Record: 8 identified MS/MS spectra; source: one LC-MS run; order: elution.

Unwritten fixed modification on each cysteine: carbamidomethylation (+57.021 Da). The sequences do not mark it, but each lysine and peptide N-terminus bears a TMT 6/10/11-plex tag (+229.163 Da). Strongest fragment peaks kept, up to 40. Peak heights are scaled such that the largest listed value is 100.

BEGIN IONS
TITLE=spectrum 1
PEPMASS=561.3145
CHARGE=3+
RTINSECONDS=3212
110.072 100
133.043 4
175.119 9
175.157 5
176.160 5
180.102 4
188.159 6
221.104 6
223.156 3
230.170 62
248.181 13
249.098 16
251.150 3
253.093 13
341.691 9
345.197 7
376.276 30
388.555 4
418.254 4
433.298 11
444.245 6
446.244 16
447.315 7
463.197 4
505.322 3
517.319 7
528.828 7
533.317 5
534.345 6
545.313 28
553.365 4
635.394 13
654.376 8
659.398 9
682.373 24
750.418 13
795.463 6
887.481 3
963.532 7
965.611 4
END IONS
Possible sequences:
1) DTVHIHDTTGK (99%)
Chemical formula: C67[13C]8H122N18[15N]2O23 | Backbone bonds with an ion: 10 of 10 | Order not shown by the fragments: none
Annotated peaks: 110.072 [imm. H], 230.170 [whole tag], 376.276 [y1], 545.313 [b3], 682.373 [b4], 446.244 [b2], 635.394 [y4], 253.093 [int HD], 750.418 [y5], 433.298 [y2], 341.691 [b4++], 654.376 [a4], 345.197 [b1], 517.319 [a3], 795.463 [b5], 534.345 [y3], 444.245 [y6++], 418.254 [a2], 887.481 [y6], 251.150 [int HI], 223.156 [int HI-CO]

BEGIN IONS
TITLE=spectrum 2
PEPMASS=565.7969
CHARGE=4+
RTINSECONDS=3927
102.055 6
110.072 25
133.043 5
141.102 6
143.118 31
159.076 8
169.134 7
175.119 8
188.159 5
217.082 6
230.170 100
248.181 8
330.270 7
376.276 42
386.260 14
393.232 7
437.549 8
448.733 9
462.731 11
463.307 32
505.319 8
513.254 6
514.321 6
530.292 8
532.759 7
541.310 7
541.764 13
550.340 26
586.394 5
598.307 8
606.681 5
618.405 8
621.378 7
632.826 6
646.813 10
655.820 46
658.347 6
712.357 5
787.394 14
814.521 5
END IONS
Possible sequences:
1) YHQEHTGLDLTDASSK (99%)
Chemical formula: C92[13C]8H156N24[15N]2O33 | Backbone bonds with an ion: 14 of 15 | Order not shown by the fragments: T11-D12
Annotated peaks: 230.170 [whole tag], 655.820 [b9++], 376.276 [y1], 463.307 [y2], 550.340 [y3], 110.072 [imm. H], 787.394 [b4], 541.764 [b7++], 462.731 [b5++], 646.813 [b9-H2O++], 159.076 [int TG], 437.549 [b9+++], 598.307 [b8++], 530.292 [b2], 532.759 [b7-H2O++], 621.378 [y4], 393.232 [b1], 658.347 [b3], 217.082 [int TD], 513.254 [b6++], 102.055 [imm. E], 712.357 [b10++]

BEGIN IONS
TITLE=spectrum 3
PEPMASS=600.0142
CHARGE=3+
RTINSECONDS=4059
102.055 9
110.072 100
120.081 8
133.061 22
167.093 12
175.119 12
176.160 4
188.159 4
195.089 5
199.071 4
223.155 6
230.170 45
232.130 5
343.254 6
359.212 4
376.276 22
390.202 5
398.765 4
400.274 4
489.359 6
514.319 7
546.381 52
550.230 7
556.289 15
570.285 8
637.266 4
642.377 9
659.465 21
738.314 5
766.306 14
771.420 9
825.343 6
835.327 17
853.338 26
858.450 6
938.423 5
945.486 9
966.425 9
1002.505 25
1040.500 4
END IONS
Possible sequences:
1) LGNQESSGHIGLK (99%)
Chemical formula: C72[13C]8H134N20[15N]2O24 | Backbone bonds with an ion: 12 of 12 | Order not shown by the fragments: none
Annotated peaks: 110.072 [imm. H], 546.381 [y3], 230.170 [whole tag], 1002.505 [b8], 376.276 [y1], 659.465 [y4], 167.093 [int GH-CO], 771.420 [b5], 102.055 [imm. E], 945.486 [b7], 642.377 [b4], 570.285 [b9++], 514.319 [b3], 489.359 [y2], 343.254 [b1], 858.450 [b6], 195.089 [int GH], 400.274 [b2], 398.765 [y5++]

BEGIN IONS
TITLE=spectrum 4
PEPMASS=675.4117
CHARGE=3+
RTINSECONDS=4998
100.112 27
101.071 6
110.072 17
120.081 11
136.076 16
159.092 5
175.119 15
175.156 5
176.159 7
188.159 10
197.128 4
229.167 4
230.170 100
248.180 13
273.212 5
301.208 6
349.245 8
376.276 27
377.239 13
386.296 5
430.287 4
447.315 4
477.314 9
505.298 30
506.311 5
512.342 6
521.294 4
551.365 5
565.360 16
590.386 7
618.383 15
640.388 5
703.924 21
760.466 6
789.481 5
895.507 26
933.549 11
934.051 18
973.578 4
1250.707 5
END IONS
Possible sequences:
1) FQLPGKPGTYTK (99%)
Chemical formula: C87[13C]12H157N18[15N]3O23 | Backbone bonds with an ion: 6 of 11 | Order not shown by the fragments: P4-K6, P7-T9, Y10-T11
Annotated peaks: 230.170 [whole tag], 505.298 [b2], 376.276 [y1], 895.507 [y6], 703.924 [y9++], 565.360 [b6++], 136.076 [imm. Y], 618.383 [b3], 377.239 [b1], 120.081 [imm. F], 349.245 [a1], 590.386 [a3], 101.071 [imm. Q], 512.342 [int PGK], 760.466 [y10++], 640.388 [y3]

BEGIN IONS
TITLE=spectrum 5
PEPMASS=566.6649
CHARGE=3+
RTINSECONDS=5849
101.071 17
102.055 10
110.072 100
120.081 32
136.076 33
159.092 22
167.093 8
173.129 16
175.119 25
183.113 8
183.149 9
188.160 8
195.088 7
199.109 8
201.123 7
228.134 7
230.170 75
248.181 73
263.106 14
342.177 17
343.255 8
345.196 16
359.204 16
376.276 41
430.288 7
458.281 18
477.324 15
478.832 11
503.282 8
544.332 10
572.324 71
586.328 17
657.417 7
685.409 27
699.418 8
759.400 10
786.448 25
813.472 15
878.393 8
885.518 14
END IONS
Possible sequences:
1) DLNLQVSINLPSR (99%)
Chemical formula: C71[13C]4H129N20[15N]O23 | Backbone bonds with an ion: 10 of 12 | Order not shown by the fragments: N9-L10, P11-S12
Annotated peaks: 230.170 [whole tag], 572.324 [b3], 685.409 [b4], 786.448 [y7], 175.119 [y1], 458.281 [b2], 586.328 [y5], 342.177 [y3-NH3], 101.071 [imm. Q], 345.196 [b1], 359.204 [y3], 813.472 [b5], 885.518 [y8], 544.332 [a3], 699.418 [y6], 657.417 [a4], 430.288 [a2], 228.134 [y4-NH3++]

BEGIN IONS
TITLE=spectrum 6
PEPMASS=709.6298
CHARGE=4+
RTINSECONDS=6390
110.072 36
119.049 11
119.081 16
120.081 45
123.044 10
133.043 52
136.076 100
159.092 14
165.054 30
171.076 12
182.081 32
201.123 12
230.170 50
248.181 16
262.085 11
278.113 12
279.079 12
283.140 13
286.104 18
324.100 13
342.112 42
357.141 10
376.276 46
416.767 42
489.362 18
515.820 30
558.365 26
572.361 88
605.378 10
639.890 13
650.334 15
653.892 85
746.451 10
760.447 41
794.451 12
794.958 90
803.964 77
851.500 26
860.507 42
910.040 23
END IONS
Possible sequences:
1) STGKPTLYNVSLVLSDTASTCY (90%)
Chemical formula: C119[13C]8H205N27[15N]2O41S | Backbone bonds with an ion: 10 of 21 | Order not shown by the fragments: S1-K4, P5-T6, N9-V10, L14-T20
Annotated peaks: 136.076 [imm. Y], 794.958 [b11-H2O++], 572.361 [b7++], 653.892 [b8++], 803.964 [b11++], 133.043 [imm. C(cam)], 230.170 [whole tag], 860.507 [b12++], 342.112 [y2], 416.767 [b4++], 760.447 [b10++], 182.081 [y1], 515.820 [b6++], 851.500 [b12-H2O++], 910.040 [b13++], 324.100 [y2-H2O], 201.123 [int SL], 278.113 [int YN], 262.085 [int TC]

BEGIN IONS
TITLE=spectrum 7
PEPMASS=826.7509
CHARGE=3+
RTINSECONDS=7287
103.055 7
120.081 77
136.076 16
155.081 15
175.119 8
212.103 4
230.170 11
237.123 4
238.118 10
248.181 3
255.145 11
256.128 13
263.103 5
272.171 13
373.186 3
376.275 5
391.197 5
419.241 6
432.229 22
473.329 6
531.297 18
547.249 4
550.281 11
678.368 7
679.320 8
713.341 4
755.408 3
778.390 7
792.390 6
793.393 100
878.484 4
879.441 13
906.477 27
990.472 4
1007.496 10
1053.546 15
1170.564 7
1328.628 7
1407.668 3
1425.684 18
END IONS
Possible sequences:
1) SDVFDIFPGTYQTVEMFPR (99%)
Chemical formula: C112[13C]4H169N24[15N]O33S | Backbone bonds with an ion: 16 of 18 | Order not shown by the fragments: S1-D2, G9-T10
Annotated peaks: 793.393 [b5], 120.081 [imm. F], 906.477 [b6], 432.229 [b2], 531.297 [b3], 1425.684 [y12], 136.076 [imm. Y], 1053.546 [b7], 155.081 [int PG], 272.171 [y2], 879.441 [y7], 256.128 [int PGT], 230.170 [whole tag], 550.281 [y4], 255.145 [y2-NH3], 238.118 [int PGT-H2O], 1007.496 [y8], 679.320 [y5], 175.119 [y1], 778.390 [y6], 1328.628 [y11], 678.368 [b4], 1170.564 [y9], 419.241 [y3], 263.103 [int FD], 713.341 [y12++], 547.249 [int PGTYQ], 878.484 [a6], 990.472 [y8-NH3], 1407.668 [y12-H2O]

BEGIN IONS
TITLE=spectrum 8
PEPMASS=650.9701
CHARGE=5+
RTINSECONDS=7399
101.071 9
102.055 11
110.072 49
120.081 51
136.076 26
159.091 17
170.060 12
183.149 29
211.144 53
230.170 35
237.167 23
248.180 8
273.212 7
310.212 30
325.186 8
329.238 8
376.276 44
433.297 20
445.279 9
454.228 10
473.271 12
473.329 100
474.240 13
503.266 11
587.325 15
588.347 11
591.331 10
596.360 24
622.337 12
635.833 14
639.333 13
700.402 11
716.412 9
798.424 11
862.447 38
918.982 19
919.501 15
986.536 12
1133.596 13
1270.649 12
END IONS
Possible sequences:
1) VVSLDENFHPLNELIPLVYIQDPK (90%)
Chemical formula: C146[13C]8H242N32[15N]2O42 | Backbone bonds with an ion: 10 of 23 | Order not shown by the fragments: V2-N7, P10-E13, I15-I20
Annotated peaks: 473.329 [y2], 211.144 [int PL], 120.081 [imm. F], 110.072 [imm. H], 376.276 [y1], 862.447 [b13++], 230.170 [whole tag], 310.212 [int PLV], 183.149 [int PL-CO], 136.076 [imm. Y], 237.167 [y2++], 918.982 [b14++], 635.833 [b9++], 1133.596 [b8], 986.536 [b7], 1270.649 [b9], 473.271 [int PLVY], 588.347 [y3], 102.055 [imm. E], 454.228 [int PLNE], 716.412 [y4], 101.071 [imm. Q], 325.186 [int PLN], 329.238 [b1]

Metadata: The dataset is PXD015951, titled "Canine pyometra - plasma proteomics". The sample material stems from Canis lupus familiaris. Lithium-heparin plasma; BCA, reduction (DTT), alkylation (IAA), acetone precipitation, trypsin digestion; TMT sixplex labelling with pooled internal standard at 126; nanoLC C18 50 cm, 120 min gradient; Q Exactive Plus DDA Top8 positive mode, HCD. Sample details: material: blood plasma. Digest: trypsin. Acquisition was done on Q Exactive Plus.